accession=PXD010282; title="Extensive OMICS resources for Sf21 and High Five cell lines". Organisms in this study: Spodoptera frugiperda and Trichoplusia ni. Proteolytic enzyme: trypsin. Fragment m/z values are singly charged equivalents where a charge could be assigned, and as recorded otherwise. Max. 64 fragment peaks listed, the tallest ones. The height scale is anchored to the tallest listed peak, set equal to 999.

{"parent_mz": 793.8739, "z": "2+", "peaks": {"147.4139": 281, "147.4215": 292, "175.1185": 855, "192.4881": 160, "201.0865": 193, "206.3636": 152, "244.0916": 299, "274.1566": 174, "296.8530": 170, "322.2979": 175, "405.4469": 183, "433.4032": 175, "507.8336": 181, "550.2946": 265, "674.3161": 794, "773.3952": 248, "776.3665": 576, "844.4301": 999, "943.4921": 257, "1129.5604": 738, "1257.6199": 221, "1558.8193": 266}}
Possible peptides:
  EAEGAGEVAVAGAGGEGR [0.90]
Modified residues: none
Error: +0.0 ppm
Share of listed intensity explained: 60%
Backbone bonds with an ion: 8 of 17
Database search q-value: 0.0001
Precursor neutral mass: 1585.733 Da
Peak identities:
  175.1185 y1
  201.0865 b2
  244.0916 GGE internal
  674.3161 y8
  773.3952 y9
  844.4301 y10
  943.4921 y11
  1129.5604 y13
  1257.6199 y15